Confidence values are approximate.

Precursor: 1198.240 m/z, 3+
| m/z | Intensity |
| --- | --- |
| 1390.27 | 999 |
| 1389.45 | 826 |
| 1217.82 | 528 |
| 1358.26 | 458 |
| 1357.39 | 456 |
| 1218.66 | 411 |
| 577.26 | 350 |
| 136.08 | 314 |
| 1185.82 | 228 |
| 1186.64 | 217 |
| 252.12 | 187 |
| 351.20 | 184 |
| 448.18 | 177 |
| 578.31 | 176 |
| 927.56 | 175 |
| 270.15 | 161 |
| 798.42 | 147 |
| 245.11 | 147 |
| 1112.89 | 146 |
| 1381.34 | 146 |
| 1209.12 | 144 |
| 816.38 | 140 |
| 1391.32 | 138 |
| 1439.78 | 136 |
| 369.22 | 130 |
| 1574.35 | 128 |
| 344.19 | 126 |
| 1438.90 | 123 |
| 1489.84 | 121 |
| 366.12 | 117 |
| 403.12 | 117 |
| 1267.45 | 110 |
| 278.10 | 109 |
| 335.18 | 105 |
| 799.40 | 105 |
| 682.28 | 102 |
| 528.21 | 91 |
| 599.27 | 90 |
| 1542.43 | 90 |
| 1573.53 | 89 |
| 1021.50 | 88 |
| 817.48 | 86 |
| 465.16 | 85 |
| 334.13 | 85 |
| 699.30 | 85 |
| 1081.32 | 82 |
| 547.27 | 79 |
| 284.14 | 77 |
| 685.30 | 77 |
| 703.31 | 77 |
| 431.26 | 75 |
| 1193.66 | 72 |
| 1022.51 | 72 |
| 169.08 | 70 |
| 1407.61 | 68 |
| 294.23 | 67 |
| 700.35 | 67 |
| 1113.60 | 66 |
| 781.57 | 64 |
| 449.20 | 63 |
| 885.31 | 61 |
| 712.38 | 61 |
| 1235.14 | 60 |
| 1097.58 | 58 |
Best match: IGYNPATVPFVPISGWHGDNMLEASTNM(ox)PWFK
Est. probability: 0.50
Could also be: IGYNPATVPFVPISGWHGDNM(ox)LEASTNMPWFK [0.40]
Observed mass: 3591.698 Da
Peak identities, taking the likeliest candidate: {"immonium Y": 136.08, "y2+": 294.23, "b3+": 334.13, "b4-NH3+": 431.26, "b4+": 448.18, "b4+ M+1": 449.20, "b5-NH3+": 528.21, "y4+": 577.26, "y4+ M+1": 578.31, "b6-NH3+": 599.27, "b13++": 685.30, "b7-H2O+": 699.30, "b8-H2O+": 798.42, "b8+": 816.38, "b8+ M+1": 817.48, "y9+": 1097.58, "y19++": 1112.89, "y21++": 1217.82, "y22++": 1267.45, "y24++": 1389.45, "y25++": 1438.90, "b14-NH3+": 1439.78, "y28++": 1573.53}

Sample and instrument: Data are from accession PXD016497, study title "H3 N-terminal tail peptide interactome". Source species: Xenopus laevis. Experimental condition: material: egg extract; extract: biotinylated H3.3 N-terminal tail peptide pull-down, streptavidin beads. The proteins had been digested by trypsin. MS2 spectra: HCD, acquired on Orbitrap Fusion. Expect fragment mass errors of up to 0.5 m/z.